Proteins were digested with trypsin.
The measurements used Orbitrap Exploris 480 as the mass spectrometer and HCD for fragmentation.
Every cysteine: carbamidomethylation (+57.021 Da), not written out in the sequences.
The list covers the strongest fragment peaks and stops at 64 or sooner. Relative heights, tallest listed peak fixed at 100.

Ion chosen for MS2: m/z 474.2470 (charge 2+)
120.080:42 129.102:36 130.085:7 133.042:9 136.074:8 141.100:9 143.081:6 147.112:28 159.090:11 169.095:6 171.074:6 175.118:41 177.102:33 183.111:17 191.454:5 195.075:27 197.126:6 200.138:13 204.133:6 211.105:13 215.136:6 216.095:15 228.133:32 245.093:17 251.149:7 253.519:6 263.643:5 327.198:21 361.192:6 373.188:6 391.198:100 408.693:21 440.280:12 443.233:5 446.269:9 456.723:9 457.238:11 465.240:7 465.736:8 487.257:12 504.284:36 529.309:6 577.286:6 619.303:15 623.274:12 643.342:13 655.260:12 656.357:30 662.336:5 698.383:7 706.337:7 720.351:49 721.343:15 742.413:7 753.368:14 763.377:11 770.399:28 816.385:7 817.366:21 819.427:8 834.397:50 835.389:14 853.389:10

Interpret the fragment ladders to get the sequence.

The neutral mass is 946.479 Da for the 2+ precursor at m/z 474.2470.

Starting from water plus a proton (19.018), the y series reads from the C-terminus:
y1 147.112: +128.094 = K
y3 391.198: +244.086 = a gap (could be D + E, or M(+15.99) + P, in either order)
y4 504.284: +113.086 = L/I
y5 619.303: +115.019 = D
y6 720.351: +101.048 = T
y7 834.397: +114.046 = N
From the last y ion up to MH+: 113.09 = L/I

These singly charged ions give only part of the sequence: LNTDL[gap 244.086]K. L = Leu or Ile.

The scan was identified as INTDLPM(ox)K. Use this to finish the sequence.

244.086 = PM(ox) (calculated 244.088)
Its calculated mass is 946.479 Da, and the precursor gives 946.479.

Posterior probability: 99%
Peaks accounted for:
- 391.198: y3
- 834.397: y7
- 720.351: y6
- 504.284: y4
- 129.102: y1-H2O
- 228.133: b2
- 656.357: y6-CH4SO
- 770.399: y7-CH4SO
- 147.112: y1
- 817.366: y7-NH3
- 327.198: y3-CH4SO
- 408.693: y7-H2O^2
- 245.093: int(PM(ox))
- 619.303: y5
- 216.095: int(NT)
- 200.138: a2
- 211.105: b2-NH3
- 487.257: y4-NH3
- 465.736: parent-NH3^2
- 130.085: y1-NH3
- 465.240: parent-H2O^2
- 816.385: y7-H2O
- 373.188: y3-H2O